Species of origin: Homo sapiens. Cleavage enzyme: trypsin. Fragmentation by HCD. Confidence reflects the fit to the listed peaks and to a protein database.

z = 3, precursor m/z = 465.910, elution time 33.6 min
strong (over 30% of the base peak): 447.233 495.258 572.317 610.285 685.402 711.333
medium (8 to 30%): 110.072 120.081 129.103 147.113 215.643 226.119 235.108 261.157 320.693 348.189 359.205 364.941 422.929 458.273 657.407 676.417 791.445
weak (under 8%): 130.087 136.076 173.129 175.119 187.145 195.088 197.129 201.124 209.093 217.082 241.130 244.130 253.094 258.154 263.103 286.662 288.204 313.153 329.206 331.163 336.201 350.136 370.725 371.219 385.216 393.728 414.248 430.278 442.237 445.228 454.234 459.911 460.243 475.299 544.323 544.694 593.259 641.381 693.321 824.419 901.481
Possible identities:
1) TRTVNLTDFSNK | 90%
Modified residues: none; Elemental formula: C59H98N18O21; Theoretical neutral mass: 1394.7154 Da; Share of listed intensity explained: 72%; Protein match: Protein THEMIS (THEMIS, Q8N1K5); Position in protein: 197-208; Species: Homo sapiens; Order not shown by the fragments: T1-R2
Fragment annotation: 572.32 (b(5)); 610.29 (y(5)); 495.26 (y(4)); 711.33 (y(6)); 685.40 (b(6)); 657.41 (a(6)); 129.10 (y(1)-18); 348.19 (y(3)); 458.27 (b(4)); 120.08 (imm(F)); 261.16 (y(2)); 147.11 (y(1)); 235.11 (FS internal); 359.21 (b(3)); 430.28 (a(4)); 130.09 (y(1)-17); 460.24 (p-17(3+)); 263.10 (DF internal); 544.32 (a(5)); 241.13 (b(2)-17); 459.91 (p-18(3+)); 173.13 (TV-28 internal); 385.22 (b(7)-17(2+)); 258.15 (b(2)); 286.66 (b(5)(2+)); 393.73 (b(7)(2+)); 824.42 (y(7)); 244.13 (y(2)-17); 331.16 (y(3)-17); 217.08 (TD internal); 201.12 (TV internal); 693.32 (y(6)-18); 593.26 (y(5)-17); 901.48 (b(8)); 350.14 (DFS internal); 442.24 (b(8)-18(2+))